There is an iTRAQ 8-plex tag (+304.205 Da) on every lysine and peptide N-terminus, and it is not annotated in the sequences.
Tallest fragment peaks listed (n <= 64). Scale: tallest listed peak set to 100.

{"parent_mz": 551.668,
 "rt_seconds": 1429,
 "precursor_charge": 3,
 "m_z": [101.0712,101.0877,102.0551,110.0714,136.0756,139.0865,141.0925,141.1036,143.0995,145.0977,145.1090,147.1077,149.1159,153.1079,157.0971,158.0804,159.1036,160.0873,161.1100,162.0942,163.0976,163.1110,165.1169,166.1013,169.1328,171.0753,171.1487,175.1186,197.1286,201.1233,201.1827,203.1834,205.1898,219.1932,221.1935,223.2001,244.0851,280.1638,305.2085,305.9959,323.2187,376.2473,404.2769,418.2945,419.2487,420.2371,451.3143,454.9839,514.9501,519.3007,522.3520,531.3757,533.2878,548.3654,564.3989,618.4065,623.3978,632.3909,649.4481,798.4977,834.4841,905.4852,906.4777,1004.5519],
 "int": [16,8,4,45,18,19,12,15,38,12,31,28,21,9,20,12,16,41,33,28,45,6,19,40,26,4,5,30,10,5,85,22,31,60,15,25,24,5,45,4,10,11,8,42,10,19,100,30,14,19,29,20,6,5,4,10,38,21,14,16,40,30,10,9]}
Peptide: LLSTDPVTAK (75%); or another sequence or form (25%)
Assigned peaks:
- 305.21: whole tag
- 418.29: b1
- 451.31: y1
- 522.35: y2
- 531.38: b2
- 618.41: b3
- 623.40: y3
- 834.48: b5

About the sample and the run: The sample was sourced from Acanthochromis polyacanthus. Experimental condition: material: whole brain; time: juvenile, 5 weeks old; extract: protein, tryptic peptides, SCX fractionated; mixed channels: control and elevated CO2 (short-term, long-term, inter-generational) for sensitive and tolerant parental phenotypes. Proteolytic enzyme: trypsin. Instrument | Q Exactive HF.